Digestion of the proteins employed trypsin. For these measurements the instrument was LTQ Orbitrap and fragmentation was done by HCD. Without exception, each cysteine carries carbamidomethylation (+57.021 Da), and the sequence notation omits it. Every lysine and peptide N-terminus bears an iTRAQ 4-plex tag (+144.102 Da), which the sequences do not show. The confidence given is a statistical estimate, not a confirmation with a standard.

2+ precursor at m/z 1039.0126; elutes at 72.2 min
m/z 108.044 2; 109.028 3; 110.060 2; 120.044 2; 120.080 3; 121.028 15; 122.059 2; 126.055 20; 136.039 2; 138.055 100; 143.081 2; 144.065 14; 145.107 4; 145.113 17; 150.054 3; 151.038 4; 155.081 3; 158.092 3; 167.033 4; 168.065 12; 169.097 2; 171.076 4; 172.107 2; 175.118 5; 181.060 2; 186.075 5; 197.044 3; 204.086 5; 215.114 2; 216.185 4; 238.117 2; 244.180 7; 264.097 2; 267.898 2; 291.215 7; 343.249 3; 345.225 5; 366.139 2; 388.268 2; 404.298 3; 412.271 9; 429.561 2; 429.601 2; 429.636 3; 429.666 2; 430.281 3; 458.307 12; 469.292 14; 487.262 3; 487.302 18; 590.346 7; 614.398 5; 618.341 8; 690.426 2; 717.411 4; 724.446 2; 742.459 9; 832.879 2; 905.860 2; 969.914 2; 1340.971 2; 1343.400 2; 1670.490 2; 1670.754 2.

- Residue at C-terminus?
  The residue is arginine (R).

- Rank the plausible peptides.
  VVSGMVNCNDDQGVLLGR
P(correct): 0.99

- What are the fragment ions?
  m/z 158.092: y1-17
m/z 175.118: y1
m/z 215.114: y2-17
m/z 216.185: a1
m/z 244.180: b1
m/z 343.249: b2
m/z 345.225: y3
m/z 412.271: b3-18
m/z 430.281: b3
m/z 458.307: y4
m/z 469.292: b4-18
m/z 487.302: b4
m/z 590.346: a5
m/z 614.398: y6
m/z 618.341: b5
m/z 717.411: b6
m/z 742.459: y7

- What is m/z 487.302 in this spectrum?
  m/z 487.302 is b4: the first 4 residues (VVSG), charge 1+.